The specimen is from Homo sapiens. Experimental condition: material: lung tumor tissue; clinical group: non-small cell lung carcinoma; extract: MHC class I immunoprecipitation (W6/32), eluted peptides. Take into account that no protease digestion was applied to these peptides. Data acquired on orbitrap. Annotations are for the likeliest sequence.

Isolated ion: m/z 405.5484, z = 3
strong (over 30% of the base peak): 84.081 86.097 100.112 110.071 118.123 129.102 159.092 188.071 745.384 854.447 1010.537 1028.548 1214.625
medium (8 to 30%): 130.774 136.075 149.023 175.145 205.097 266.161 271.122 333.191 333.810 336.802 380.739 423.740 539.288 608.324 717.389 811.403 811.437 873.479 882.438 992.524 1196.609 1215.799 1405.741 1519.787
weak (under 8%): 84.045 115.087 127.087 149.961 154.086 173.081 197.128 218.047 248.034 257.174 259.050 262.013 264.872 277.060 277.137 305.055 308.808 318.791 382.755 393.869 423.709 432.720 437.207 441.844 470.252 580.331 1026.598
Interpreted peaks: 205.10 = y1; 333.19 = y2; 470.25 = y3; 539.29 = y8^2; 608.32 = b5; 745.38 = b6; 882.44 = b7; 1010.54 = b8; 432.72 = b7-H2O^2; 992.52 = b8-H2O; 580.33 = a5; 717.39 = a6; 854.45 = a7; 1214.63 = precursor; 84.08 = imm. K-NH3; 86.10 = imm. L/I; 110.07 = imm. H; 159.09 = imm. W
Candidate peptides:
1. HSRNLHHKW | very strong
Modified residues: none
Monoisotopic mass: 1213.6217 Da
Precursor error: +1.4 ppm
Cleavages seen: 5 of 8
Source protein: Phosphatidylinositol-3,5-bisphosphate 3-phosphatase MTMR3 (MTMR3, Q13615)
Species: Homo sapiens
Observed mass: 1213.623 Da